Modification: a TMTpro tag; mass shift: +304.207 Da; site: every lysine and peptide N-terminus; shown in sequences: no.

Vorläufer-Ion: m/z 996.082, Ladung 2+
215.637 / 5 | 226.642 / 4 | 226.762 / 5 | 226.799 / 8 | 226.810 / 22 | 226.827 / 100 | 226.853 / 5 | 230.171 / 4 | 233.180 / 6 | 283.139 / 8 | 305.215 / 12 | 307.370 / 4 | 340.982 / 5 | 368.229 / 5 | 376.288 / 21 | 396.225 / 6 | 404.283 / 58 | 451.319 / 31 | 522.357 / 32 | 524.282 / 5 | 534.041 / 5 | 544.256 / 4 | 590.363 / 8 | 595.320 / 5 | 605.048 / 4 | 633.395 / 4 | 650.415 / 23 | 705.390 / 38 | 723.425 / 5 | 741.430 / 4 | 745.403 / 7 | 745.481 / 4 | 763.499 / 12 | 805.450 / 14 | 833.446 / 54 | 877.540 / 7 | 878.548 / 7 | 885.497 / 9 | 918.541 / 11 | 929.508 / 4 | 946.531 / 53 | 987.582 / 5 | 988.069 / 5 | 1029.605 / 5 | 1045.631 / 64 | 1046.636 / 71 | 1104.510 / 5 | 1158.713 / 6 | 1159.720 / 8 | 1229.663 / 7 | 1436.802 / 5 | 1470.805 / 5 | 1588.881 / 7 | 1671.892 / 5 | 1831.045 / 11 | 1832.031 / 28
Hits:
1. VWDQIPANIQAK, confident
Mods: only the fixed ones | Monoisotopic mass: 1990.1497 Da | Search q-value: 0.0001 | Species: Bdellovibrio bacteriovorus | Neutral mass: 1990.149 Da | Residues whose order the peaks leave open: P6-A7
Peaks accounted for:
283.139  int PAN
305.215  tag ion
376.288  a1
396.225  int IPAN
404.283  b1
451.319  y1
522.357  y2
524.282  int PANIQ
590.363  b2
595.320  int PANIQA
650.415  y3
705.390  b3
763.499  y4
805.450  a4
833.446  b4
877.540  y5
878.548  y5 13C
918.541  a5
929.508  b5-17
946.531  b5
1045.631  y7
1046.636  y7 13C
1158.713  y8
1159.720  y8 13C

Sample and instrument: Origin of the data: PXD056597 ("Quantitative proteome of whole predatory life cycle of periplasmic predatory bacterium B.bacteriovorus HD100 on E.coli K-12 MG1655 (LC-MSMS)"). Organism: Bdellovibrio bacteriovorus HD100. Experimental condition: strain: HD100 and K-12 MG1655; material: cell pellet; genotype: wild type; medium: Ca/HEPES buffer. The proteins had been digested by trypsin. Instrument of acquisition: Orbitrap Fusion Lumos.